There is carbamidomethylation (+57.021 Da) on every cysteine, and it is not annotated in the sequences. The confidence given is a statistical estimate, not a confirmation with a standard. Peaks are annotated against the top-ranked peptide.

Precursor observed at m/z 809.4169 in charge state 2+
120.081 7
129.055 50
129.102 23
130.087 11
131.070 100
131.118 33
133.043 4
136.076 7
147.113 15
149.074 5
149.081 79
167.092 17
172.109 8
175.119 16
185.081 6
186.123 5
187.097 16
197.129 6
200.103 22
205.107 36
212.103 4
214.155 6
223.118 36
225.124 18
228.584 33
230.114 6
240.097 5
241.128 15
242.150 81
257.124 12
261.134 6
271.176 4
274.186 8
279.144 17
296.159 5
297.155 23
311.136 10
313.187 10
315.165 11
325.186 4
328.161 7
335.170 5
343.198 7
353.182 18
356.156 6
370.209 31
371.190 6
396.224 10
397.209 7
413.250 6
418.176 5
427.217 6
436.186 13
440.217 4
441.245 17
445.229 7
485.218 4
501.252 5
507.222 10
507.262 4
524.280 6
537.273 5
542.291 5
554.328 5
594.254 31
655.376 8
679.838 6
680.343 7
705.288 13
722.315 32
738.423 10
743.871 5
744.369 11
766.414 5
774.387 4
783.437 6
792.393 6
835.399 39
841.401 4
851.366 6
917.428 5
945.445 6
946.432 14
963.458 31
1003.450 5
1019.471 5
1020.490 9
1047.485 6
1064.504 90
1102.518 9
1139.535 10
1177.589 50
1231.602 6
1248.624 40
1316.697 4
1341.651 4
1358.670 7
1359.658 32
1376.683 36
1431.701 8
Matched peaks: y1-H2O = 129.102; y1-NH3 = 130.087; imm. C(cam) = 133.043; y1 = 147.113; QA-CO internal = 172.109; QA internal = 200.103; TQ-H2O internal = 212.103; a2 = 214.155; b2-NH3 = 225.124; TQ internal = 230.114; b2 = 242.150; QQ internal = 257.124; QAL internal = 313.187; LTQ-H2O internal = 325.186; QQA internal = 328.161; LTQ internal = 343.198; b3-NH3 = 353.182; b3 = 370.209; a4 = 413.250; y3-H2O = 418.176; y3 = 436.186; b4 = 441.245; y4 = 507.222; b5 = 554.328; y5 = 594.254; b6 = 655.376; y12-H2O 2+ = 679.838; y12-H2O 2+ isotope = 680.343; y6-NH3 = 705.288; y6 = 722.315; y13-H2O 2+ = 743.871; b7-NH3 = 766.414; b7 = 783.437; y7 = 835.399; y8-H2O = 945.445; y8-NH3 = 946.432; y8 = 963.458; y9-NH3 = 1047.485; y9 = 1064.504; y10 = 1177.589; y11-NH3 = 1231.602; y11 = 1248.624; y12-H2O = 1358.670; y12-NH3 = 1359.658; y12 = 1376.683
Best candidate: LQQALTQLQSACEK
Probability: 99%
Mass error: +0.0 ppm; Matched intensity: 52%; Bond coverage: 11 of 13; Protein match: Angiomotin-like protein 1 (AMOTL1, Q8IY63); Protein positions: 612-625; Organism: Homo sapiens; Neutral mass: 1616.819 Da

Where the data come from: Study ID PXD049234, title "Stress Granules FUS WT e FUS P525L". Sample origin: Homo sapiens. Digest: trypsin. Fragmentation by HCD; spectra measured on Orbitrap Exploris 480.